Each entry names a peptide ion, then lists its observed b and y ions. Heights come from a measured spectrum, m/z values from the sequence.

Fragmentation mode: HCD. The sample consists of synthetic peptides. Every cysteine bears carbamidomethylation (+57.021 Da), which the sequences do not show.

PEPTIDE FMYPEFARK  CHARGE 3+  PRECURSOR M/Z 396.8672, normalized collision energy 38
147.11	16	y1
261.16	3	y4²⁺
279.12	19	b2
303.21	7	y2
374.21	32	y6²⁺
374.25	21	y3
521.32	99	y4
650.36	100	y5
747.41	92	y6

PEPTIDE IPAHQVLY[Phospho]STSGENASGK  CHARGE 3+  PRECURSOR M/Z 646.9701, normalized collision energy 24
147.11	3	y1
204.13	2	y2
211.14	2	b2
291.17	11	y3
323.69	2	b6²⁺
362.20	3	y4
375.17	11	y8²⁺
380.23	7	b7²⁺
425.70	9	y9²⁺
469.21	3	y10²⁺
476.25	8	y5
501.74	63	b8²⁺
545.26	18	b9²⁺
590.73	8	y11²⁺
595.78	3	b10²⁺
605.29	12	y6
662.31	75	y7
732.33	8	b13²⁺
749.34	100	y8
759.45	26	b7
824.87	3	b15²⁺
829.36	16	y15²⁺
850.39	27	y9
864.88	4	y16²⁺
913.41	24	y17²⁺
937.42	36	y10
1002.48	18	b8
1089.51	4	b9
1180.45	14	y11
1190.56	3	b10

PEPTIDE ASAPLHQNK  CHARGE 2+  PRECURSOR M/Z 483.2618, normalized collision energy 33
147.11	37	y1
159.08	17	b2
261.16	7	y2
368.71	100	y6²⁺
389.21	13	y3
404.23	37	y7²⁺
447.74	6	y8²⁺
526.27	45	y4
639.36	18	y5
705.37	10	b7
736.41	84	y6
807.45	18	y7
894.48	8	y8

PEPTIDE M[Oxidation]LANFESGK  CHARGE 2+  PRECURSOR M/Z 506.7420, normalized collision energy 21
204.13	5	y2
261.13	50	b2
291.17	15	y3
332.16	18	b3
420.21	9	y4
446.21	5	b4
567.28	11	y5
593.28	4	b5
681.32	39	y6
722.32	4	b6
752.36	100	y7
865.44	11	y8

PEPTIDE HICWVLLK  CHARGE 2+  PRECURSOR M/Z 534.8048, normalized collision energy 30
147.11	52	y1
251.15	62	b2
260.20	48	y2
299.13	6	b4²⁺
348.67	17	b5²⁺
373.28	23	y3
405.21	4	b6²⁺
411.18	9	b3
472.35	5	y4
597.26	28	b4
658.43	9	y5
696.33	73	b5
809.41	84	b6
818.46	100	y6
922.50	18	b7
931.54	45	y7

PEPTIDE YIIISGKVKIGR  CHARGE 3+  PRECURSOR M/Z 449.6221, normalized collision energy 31
175.12	19	y1
232.14	6	y2
277.15	46	b2
345.22	8	y3
350.75	4	y6²⁺
379.26	12	y7²⁺
390.24	5	b3
422.77	78	y8²⁺
473.32	17	y4
479.31	89	y9²⁺
535.86	100	y10²⁺
572.39	18	y5
700.48	3	y6
757.50	8	y7
844.54	37	y8
957.62	7	y9

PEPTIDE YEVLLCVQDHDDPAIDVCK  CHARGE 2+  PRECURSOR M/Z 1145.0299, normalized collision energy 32
147.11	14	y1
293.11	100	b2
307.14	83	y2
392.18	92	b3
406.21	39	y3
505.27	29	b4
521.24	50	y4
618.35	12	b5
634.32	14	y5
756.34	5	y13²⁺
778.38	6	b6
802.41	88	y7
836.36	7	y14²⁺
892.90	8	y15²⁺
917.44	16	y8
949.44	13	y16²⁺
998.98	7	y17²⁺
1032.47	12	y9
1169.53	22	y10
1257.59	5	b10
1284.55	16	y11
1372.62	8	b11
1412.61	8	y12
1487.65	31	b12
1511.68	15	y13
1655.74	9	b14
1671.71	16	y14
1768.82	10	b15
1784.79	11	y15
1883.85	9	b16
1982.92	9	b17

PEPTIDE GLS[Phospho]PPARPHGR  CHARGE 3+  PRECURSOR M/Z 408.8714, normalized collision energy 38
171.11	6	b2
175.12	26	y1
232.14	5	y2
233.63	2	y4²⁺
338.11	1	b3
347.20	9	y6²⁺
369.20	3	y3
395.73	100	y7²⁺
444.25	41	y8²⁺
466.25	25	y4
790.44	3	y7

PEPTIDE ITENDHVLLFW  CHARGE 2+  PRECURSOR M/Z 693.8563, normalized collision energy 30
205.10	100	y1
215.14	8	b2
352.17	66	y2
405.19	4	b7²⁺
461.74	4	b8²⁺
465.25	3	y3
710.31	14	b6
809.38	35	b7
922.46	63	b8
1035.55	62	b9
1172.57	5	y9
1182.62	25	b10

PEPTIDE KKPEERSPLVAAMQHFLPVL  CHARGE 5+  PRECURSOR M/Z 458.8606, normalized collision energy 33
129.10	40	b2²⁺
132.10	91	y1
231.17	3	y2
242.15	1	b4²⁺
257.20	25	b2
328.22	2	y3
355.87	5	b9³⁺
388.90	4	b10³⁺
412.58	5	b11³⁺
436.25	3	b12³⁺
476.76	2	b8²⁺
479.93	1	b13³⁺
522.62	1	b14³⁺
533.31	63	b9²⁺
560.32	1	y15³⁺
568.31	100	b15³⁺
582.84	46	b10²⁺
617.33	59	b16³⁺
618.36	36	b11²⁺
653.88	24	b12²⁺
655.02	16	b17³⁺
719.40	18	b13²⁺
720.40	7	b19³⁺
783.43	91	b14²⁺
851.96	16	b15²⁺